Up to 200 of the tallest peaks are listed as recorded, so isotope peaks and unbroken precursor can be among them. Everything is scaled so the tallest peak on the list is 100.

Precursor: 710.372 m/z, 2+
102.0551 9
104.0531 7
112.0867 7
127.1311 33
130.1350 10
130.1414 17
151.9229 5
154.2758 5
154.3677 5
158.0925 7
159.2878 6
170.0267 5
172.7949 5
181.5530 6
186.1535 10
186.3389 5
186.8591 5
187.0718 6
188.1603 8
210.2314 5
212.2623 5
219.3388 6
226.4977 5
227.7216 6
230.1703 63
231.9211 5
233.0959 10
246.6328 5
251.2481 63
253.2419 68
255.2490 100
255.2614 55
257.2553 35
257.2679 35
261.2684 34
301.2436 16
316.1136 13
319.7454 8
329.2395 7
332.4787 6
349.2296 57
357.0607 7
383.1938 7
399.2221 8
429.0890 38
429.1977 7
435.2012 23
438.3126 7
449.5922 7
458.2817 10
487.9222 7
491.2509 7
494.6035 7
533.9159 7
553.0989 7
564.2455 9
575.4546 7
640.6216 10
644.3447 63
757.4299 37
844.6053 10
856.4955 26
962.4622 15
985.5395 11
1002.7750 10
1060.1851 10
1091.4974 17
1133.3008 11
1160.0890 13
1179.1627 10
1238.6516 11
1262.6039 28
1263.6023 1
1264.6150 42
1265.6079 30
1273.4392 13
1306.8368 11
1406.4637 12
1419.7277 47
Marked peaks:
435.2012: y3 +MER
564.2455: y4 +E
962.4622: y8
1091.4974: y9 +E
329.2395: b1 +[TMT6plex]-V
458.2817: b2 +E
644.3447: b4 +GE
757.4299: b5 +L
856.4955: b6 +V
985.5395: b7 +E
158.0925: y1-NH3
301.2436: a1
1419.7277: precursor
102.0551: immonium E
104.0531: immonium M
112.0867: immonium R-NH3
230.1703: cleaved tag
127.1311: reporter
130.1350: reporter
130.1414: reporter
Best match: [TMT6plex]-VEGELVEMER
Conf.: 99%
Calculated mass: 1418.7278 Da
Intensity explained: 32%
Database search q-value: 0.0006
From protein: Myosin heavy chain 10 (A0A3Q2E8X8)
Protein positions: 871-880
Protein's organism: Cyprinodon variegatus
Precursor neutral mass: 1418.729 Da

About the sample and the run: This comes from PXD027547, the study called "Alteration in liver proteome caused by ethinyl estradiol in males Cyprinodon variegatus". The sample originates from Cyprinodon variegatus. The sample: run type: fraction series; material: liver; sex: male; TMT mix: 5 ethinyl estradiol 100 ng/L pools and 5 solvent control (DMSO) pools; time: 7 days exposure. Digestion: trypsin. MS used: LTQ Orbitrap Elite.